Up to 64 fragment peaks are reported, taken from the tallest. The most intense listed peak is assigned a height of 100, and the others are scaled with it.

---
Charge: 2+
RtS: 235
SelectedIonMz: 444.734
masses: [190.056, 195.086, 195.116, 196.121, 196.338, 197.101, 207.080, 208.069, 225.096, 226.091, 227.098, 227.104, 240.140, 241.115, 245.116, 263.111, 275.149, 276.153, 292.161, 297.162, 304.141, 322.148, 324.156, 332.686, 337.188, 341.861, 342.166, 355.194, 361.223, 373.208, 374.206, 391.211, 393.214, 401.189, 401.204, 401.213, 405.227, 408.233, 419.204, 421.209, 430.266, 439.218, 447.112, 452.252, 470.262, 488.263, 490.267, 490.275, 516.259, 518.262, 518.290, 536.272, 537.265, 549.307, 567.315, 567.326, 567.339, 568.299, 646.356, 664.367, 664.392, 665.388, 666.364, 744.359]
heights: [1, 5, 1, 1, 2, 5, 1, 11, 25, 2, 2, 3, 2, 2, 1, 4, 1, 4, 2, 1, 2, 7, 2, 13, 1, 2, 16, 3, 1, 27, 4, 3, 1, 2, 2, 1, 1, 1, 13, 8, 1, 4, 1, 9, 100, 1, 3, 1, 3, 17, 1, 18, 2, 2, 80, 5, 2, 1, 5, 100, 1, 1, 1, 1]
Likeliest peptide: SHPPPPEK
Probability correct: 0.99
Molecular formula: C40H61N11O12 | Monoisotopic mass: 887.4501 Da | Share of listed intensity explained: 79% | Bond coverage: 6 of 7 | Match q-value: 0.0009 | Protein: Negative regulator of P-body association (Nbdy, A0A0N4SUI7) | Measured neutral mass: 887.453 Da | Order not shown by the fragments: E7-K8
Identified fragments: 276.153 = y2; 373.208 = y3; 470.262 = y4; 567.315 = y5; 664.367 = y6; 332.686 = y6(2+); 401.213 = y7(2+); 225.096 = b2; 322.148 = b3; 419.204 = b4; 516.259 = b5; 355.194 = y3-H2O; 452.252 = y4-H2O; 549.307 = y5-H2O; 646.356 = y6-H2O; 304.141 = b3-H2O; 401.189 = b4-H2O; 197.101 = a2; 391.211 = a4; 488.263 = a5; 227.104 = internal PE; 324.156 = internal PPE; 421.209 = internal PPPE; 518.262 = internal PPPPE

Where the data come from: The sample was sourced from Mus musculus. Sample conditions: material: kidney; extract: endogenous peptide extract. The peptides were measured without protease digestion. The instrument used was timsTOF HT.